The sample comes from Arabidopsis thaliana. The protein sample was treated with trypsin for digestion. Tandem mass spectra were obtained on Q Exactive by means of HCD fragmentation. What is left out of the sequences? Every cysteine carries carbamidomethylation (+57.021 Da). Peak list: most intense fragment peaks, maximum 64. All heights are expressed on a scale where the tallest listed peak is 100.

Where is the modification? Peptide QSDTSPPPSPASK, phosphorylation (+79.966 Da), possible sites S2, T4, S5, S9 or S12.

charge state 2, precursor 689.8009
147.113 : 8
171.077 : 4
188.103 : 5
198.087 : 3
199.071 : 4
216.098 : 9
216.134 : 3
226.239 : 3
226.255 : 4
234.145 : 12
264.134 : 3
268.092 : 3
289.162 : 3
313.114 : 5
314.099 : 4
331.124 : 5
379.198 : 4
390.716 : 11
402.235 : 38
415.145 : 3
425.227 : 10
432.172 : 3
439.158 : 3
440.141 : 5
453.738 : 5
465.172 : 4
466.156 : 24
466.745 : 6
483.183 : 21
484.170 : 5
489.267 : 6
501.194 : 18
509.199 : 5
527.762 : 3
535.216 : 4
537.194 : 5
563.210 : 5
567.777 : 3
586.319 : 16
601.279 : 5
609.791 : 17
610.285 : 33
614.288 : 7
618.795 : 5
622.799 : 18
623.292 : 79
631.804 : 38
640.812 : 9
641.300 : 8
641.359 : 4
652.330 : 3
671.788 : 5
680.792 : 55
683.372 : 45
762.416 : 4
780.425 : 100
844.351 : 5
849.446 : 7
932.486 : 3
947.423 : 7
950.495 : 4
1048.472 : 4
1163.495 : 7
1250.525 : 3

The modification lies on S5, hence QSDTS(+79.97)PPPSPASK. ion(s): b4 at 432.172 and y9 at 947.423 | fits: S5 | does not fit: T4. Looking at b2 at 216.098, y9 at 947.423 and y11 at 1163.495, the match is with S5, not with S2. Take y6 at 586.319, y7 at 683.372 and y8 at 780.425: this evidence fits S5 and not S9.

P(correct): 0.99
Fragment annotation: 147.113 y1, 188.103 a2, 198.087 b2-H2O, 199.071 b2-NH3, 216.098 b2, 216.134 y2-H2O, 234.145 y2, 313.114 b3-H2O, 314.099 b3-NH3, 331.124 b3, 379.198 int(PPPS), 390.716 y8^2, 402.235 y4, 415.145 b4-NH3, 425.227 y9-H3PO4^2, 432.172 b4, 489.267 y5, 501.194 b5-H3PO4, 586.319 y6, 640.812 prec-H3PO4^2, 680.792 prec-H2O^2, 683.372 y7, 762.416 y8-H2O, 780.425 y8, 849.446 y9-H3PO4, 947.423 y9, 950.495 y10-H3PO4, 1048.472 y10, 1163.495 y11, 1250.525 y12